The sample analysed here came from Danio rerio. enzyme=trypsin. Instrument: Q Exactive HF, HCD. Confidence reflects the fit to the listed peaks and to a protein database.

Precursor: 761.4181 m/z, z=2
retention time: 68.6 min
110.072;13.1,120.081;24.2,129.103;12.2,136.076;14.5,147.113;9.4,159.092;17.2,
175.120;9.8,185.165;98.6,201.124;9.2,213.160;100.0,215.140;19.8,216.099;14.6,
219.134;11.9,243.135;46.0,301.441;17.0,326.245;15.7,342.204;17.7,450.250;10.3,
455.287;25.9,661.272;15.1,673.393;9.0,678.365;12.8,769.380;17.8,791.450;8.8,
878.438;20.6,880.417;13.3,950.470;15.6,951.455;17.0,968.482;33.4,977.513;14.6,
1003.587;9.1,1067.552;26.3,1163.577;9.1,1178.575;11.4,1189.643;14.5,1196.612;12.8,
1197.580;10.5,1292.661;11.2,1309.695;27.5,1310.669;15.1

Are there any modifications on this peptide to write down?
None to report.

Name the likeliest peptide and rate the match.
1. LVLEVAQHLGENTV (very strong, 99%)

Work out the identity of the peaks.
b2 213.160, a2 185.165, internal LE 243.135, y9 968.482, y10 1067.552, b4 455.287, internal LE-CO 215.140, y7 769.380, internal VLE 342.204, y9-NH3 951.455, b3 326.245, y9-H2O 950.470, internal NT 216.099, y8-NH3 880.417, imm(H) 110.072, y2 219.134, y11-H2O 1178.575, y12-NH3 1292.661, internal AQHL 450.250, y2-H2O 201.124, b9 1003.587

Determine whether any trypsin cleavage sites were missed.
Count: 0.

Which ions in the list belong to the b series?
b2, b3, b4 and b9.

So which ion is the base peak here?
At m/z 213.160 the ion is b2, which denotes the first 2 residues (LV), charge 1+.

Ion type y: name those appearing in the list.
y2, y7, y9 and y10.